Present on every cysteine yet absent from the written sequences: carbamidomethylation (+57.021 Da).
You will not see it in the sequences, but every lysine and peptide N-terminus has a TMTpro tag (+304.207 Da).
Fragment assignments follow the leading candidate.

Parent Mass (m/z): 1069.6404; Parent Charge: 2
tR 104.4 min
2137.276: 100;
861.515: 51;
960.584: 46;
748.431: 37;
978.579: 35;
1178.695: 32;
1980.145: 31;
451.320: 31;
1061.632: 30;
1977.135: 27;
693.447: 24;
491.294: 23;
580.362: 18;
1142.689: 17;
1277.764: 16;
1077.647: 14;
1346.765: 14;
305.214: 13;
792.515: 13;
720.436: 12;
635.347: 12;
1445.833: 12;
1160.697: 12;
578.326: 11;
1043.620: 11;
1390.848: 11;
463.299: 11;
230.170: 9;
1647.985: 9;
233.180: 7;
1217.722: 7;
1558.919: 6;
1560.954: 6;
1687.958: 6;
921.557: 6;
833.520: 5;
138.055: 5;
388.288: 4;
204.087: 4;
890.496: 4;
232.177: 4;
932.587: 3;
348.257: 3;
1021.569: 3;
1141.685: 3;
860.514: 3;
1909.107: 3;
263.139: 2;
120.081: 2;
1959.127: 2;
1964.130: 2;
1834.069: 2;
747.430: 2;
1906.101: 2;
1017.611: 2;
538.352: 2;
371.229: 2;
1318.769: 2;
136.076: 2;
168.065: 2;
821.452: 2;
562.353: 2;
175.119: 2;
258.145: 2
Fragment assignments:
m/z 451.320: y1
m/z 580.362: y2
m/z 693.447: y3
m/z 792.515: y4
m/z 921.557: y5
m/z 978.579: y6
m/z 1077.647: y7
m/z 1178.695: y8
m/z 1277.764: y9
m/z 1390.848: y10
m/z 1560.954: y12
m/z 1647.985: y13
m/z 491.294: b1
m/z 578.326: b2
m/z 635.347: b3
m/z 748.431: b4
m/z 861.515: b5
m/z 960.584: b6
m/z 1061.632: b7
m/z 1160.697: b8
m/z 1217.722: b9
m/z 1346.765: b10
m/z 1445.833: b11
m/z 1558.919: b12
m/z 1687.958: b13
m/z 562.353: y2-H2O
m/z 1043.620: b7-H2O
m/z 1142.689: b8-H2O
m/z 463.299: a1
m/z 720.436: a4
m/z 833.520: a5
m/z 932.587: a6
m/z 1318.769: a10
m/z 258.145: int. SGL
m/z 371.229: int. SGLL
m/z 305.214: cleaved tag
Candidate: WSGLLVTVGEVLEK (0.99)
Chemical formula: C87[13C]14H166N18[15N]4O27; Precursor error: +0.9 ppm; Explained intensity: 70%; Bond coverage: 13 of 13; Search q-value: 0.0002; Observed mass: 2137.266 Da

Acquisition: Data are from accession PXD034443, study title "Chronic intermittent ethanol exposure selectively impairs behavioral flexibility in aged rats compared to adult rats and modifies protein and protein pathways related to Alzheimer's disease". Organism of origin: Rattus norvegicus. Digested with trypsin. Spectra from Q Exactive HF.